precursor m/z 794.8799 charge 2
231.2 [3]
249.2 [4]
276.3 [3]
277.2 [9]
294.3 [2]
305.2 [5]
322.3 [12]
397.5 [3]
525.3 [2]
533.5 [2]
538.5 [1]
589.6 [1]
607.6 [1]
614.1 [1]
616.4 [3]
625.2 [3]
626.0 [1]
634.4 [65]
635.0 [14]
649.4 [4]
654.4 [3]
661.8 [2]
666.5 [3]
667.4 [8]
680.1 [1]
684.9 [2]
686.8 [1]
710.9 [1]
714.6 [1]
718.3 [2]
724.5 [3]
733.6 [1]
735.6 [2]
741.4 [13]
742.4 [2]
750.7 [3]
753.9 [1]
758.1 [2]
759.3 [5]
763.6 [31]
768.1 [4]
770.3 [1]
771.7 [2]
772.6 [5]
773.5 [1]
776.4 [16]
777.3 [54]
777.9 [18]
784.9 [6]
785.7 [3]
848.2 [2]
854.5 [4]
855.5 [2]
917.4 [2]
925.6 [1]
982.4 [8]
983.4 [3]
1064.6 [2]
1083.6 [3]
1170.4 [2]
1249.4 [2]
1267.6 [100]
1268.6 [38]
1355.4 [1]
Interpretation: [Carbamidomethyl]-YTPSTGALSEQYSK
Reliability: 85%
Other possibilities: none found
PTMs: carbamidomethylation on the N-terminus | Molecular formula: C69H105N17O26 | Calculated mass: 1587.7417 Da | Precursor mass error: +2.3 ppm | Intensity explained: 54% | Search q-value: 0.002 | Protein: Glucoamylase (M408DRAFT_328496, A0A0C2WVD7) | Residues: 482-495 | Species: Serendipita vermifera | Observed mass: 1587.745 Da
Peak labels: 397.5 y3+ | 525.3 y4+ | 654.4 y5+ | 741.4 y6+ | 854.5 y7+ | 982.4 y9+ | 1083.6 y10+ | 1267.6 y12+ | 634.4 y12++ | 322.3 b2+ | 1064.6 b10+ | 724.5 y6-NH3+ | 305.2 b2-NH3+ | 917.4 b9-H2O+ | 294.3 a2+ | 742.4 y6+ 13C | 855.5 y7+ 13C | 983.4 y9+ 13C | 1268.6 y12+ 13C

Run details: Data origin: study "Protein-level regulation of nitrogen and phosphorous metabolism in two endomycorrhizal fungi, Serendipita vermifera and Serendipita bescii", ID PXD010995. Sample organism: Serendipita vermifera MAFF 305830. Conditions of this sample: method: 2D LC-MS/MS, LTQ Orbitrap. Enzymatic digestion was performed using trypsin. MS2 resolution: low (0.5 m/z tolerance).